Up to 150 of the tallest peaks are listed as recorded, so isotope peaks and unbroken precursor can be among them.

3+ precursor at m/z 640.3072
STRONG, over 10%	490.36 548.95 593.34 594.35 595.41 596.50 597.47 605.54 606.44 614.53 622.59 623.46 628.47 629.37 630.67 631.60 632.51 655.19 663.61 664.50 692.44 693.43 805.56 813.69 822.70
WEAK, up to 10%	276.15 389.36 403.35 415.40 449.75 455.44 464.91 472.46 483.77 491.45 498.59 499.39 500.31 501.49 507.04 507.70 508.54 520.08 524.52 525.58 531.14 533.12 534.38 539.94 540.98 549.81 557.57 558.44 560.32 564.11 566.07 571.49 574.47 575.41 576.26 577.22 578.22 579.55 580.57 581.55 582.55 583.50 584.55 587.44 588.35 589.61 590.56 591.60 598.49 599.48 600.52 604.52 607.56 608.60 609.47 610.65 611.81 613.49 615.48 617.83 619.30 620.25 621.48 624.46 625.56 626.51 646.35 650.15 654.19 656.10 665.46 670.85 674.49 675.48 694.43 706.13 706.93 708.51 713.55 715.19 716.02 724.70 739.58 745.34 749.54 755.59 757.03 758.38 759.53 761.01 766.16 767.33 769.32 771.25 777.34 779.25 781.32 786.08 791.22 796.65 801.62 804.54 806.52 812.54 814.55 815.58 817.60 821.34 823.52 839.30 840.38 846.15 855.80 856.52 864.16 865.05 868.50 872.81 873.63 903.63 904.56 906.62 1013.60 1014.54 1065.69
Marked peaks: 593.34 = y5, 692.44 = y6, 605.54 = b11-H2O 2+, 614.53 = b11 2+, 594.35 = y5 iso1, 805.56 = y7, 693.43 = y6 iso1, 490.36 = y4, 548.95 = b10-H2O 2+, 813.69 = b15-H2O 2+, 822.70 = b15 2+, 507.70 = b9 2+, 389.36 = y3, 806.52 = y7 iso1, 491.45 = y4 iso1, 906.62 = y8
Likeliest peptide: DLHNM[Oxidation]QNGSTLVCTLTR - confident
Modified residues: oxidation on M5
Calculated mass: 1917.9037 Da
Error: -2.0 ppm
Backbone bonds with an ion: 7 of 16
Protein's organism: Homo sapiens
Measured neutral mass: 1917.900 Da

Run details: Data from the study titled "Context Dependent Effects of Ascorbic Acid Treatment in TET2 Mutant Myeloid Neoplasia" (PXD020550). Sample from Homo sapiens. The peptides come from proteins digested with trypsin. The instrument in this experiment was LTQ Orbitrap Elite; ions were fragmented by CID. The fragment scans are low resolution (about ±0.5 m/z).